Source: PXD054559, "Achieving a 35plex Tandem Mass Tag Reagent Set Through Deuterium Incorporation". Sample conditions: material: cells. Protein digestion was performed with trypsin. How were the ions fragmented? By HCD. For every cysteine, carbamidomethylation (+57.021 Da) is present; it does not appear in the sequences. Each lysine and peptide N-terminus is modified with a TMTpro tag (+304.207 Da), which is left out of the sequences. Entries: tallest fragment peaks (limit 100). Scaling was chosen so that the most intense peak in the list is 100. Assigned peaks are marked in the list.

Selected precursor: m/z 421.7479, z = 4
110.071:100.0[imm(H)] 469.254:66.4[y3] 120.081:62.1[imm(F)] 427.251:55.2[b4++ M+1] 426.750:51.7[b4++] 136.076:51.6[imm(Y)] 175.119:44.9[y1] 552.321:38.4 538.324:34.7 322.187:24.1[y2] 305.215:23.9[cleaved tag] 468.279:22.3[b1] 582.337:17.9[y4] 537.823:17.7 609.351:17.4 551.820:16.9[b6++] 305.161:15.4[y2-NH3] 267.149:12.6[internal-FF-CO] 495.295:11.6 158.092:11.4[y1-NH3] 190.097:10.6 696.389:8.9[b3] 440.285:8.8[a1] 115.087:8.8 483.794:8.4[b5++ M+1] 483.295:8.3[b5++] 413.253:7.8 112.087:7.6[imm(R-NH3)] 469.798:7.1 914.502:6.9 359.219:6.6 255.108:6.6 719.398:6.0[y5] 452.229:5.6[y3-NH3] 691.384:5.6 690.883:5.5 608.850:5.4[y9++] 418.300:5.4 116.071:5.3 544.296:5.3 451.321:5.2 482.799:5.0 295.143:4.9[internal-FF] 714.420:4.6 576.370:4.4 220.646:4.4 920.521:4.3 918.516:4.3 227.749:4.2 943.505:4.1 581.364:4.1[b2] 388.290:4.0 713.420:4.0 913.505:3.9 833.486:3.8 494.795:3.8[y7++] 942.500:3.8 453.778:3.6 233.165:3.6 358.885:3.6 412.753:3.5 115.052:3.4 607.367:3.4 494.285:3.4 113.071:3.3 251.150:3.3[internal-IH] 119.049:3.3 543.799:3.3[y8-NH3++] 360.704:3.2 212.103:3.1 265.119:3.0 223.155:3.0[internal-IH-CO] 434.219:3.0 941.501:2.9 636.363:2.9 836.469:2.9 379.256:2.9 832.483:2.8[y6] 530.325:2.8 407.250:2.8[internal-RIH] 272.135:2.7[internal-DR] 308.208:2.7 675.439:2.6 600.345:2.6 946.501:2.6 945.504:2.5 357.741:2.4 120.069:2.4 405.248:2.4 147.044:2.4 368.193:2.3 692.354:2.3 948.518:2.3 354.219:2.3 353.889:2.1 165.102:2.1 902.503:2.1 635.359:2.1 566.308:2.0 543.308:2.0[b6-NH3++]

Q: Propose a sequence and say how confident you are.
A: YIDRIHIFFR
Confidence: confident, 99%

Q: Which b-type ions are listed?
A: b1, b2, b3, b4, b5 and b6.

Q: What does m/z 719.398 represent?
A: What appears at m/z 719.398 is y5, namely the last 5 residues (HIFFR), charge 1+.

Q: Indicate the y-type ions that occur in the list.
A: y1, y2, y3, y4, y5, y6, y7 and y9.

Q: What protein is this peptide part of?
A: Pre-mRNA-processing-splicing factor 8 (PRPF8, Q6P2Q9), residues 1091 to 1100.